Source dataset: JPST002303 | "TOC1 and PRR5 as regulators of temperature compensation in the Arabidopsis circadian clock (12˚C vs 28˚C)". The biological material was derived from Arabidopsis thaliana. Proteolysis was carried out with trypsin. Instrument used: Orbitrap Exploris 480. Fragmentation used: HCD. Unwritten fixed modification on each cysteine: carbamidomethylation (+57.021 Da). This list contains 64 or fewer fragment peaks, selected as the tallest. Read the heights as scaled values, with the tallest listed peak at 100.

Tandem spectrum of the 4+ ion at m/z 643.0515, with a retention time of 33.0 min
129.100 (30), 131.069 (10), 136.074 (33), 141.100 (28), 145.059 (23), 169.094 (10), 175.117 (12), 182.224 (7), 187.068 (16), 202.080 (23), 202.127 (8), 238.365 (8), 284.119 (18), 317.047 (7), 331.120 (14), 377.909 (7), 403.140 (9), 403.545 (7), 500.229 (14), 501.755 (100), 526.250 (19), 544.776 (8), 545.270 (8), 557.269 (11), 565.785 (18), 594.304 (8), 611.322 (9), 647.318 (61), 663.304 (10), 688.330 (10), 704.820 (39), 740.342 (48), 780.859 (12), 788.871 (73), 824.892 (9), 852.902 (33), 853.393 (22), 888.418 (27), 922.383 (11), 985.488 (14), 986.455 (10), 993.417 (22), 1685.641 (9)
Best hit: SGGEYGDKAGAPADYQPGFRGGAGGAR
Chance of being right: 0.90
Also possible: none
Modified residues: none
Molecular formula: C109H161N35O38
Calculated mass: 2568.1742 Da
Precursor mass error: +1.1 ppm
Source protein: Small ribosomal subunit protein eS10y (RPS10B, Q9FFS8)
Protein positions: 134-160
Species: Arabidopsis thaliana
Fragment assignments: [(175.117, "y1"), (545.270, "y7"), (501.755, "y11²⁺"), (565.785, "y12²⁺"), (647.318, "y13²⁺"), (704.820, "y14²⁺"), (740.342, "y15²⁺"), (788.871, "y16²⁺"), (526.250, "y16³⁺"), (852.902, "y18²⁺"), (888.418, "y19²⁺"), (145.059, "b2"), (202.080, "b3"), (331.120, "b4"), (922.383, "b10"), (993.417, "b11"), (985.488, "y11-NH3"), (557.269, "y12-NH3²⁺"), (141.100, "internal AP-CO"), (169.094, "internal AP"), (187.068, "internal GE"), (284.119, "internal PAD"), (136.074, "imm. Y")]